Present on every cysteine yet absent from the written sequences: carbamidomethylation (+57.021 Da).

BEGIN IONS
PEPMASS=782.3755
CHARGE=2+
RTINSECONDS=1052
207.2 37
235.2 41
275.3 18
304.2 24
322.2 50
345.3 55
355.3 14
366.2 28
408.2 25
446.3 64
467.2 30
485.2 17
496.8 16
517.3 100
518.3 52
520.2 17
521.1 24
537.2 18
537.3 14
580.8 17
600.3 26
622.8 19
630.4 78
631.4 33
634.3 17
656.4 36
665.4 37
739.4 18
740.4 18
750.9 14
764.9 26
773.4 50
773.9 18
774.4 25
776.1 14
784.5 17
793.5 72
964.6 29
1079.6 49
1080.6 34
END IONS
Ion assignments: y5 517.3, y6 630.4, y7 793.5, y4 446.3, y3 345.3, p-H2O++ 773.4, b3 322.2, y10 1079.6, b2 235.2, y12++ 665.4, a2 207.2, y10 isotope 1080.6, y6 isotope 631.4, b4-H2O 467.2, y9 964.6, b5 600.3, b3-H2O 304.2, b4 485.2
Best match: SFSYDGNYLATVAR
Conf.: 0.99
Precursor mass error: -0.0 ppm
Explained intensity: 64%
Bond coverage: 9 of 13
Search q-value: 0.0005

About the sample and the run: Sample: Saccharomyces cerevisiae. Sample conditions: strain: BY4741; material: isolated vacuoles; genotype: vps35 deletion; time: stationary phase. Proteolytic enzyme: trypsin. Low-resolution MS/MS; allow 0.5 m/z on fragment masses.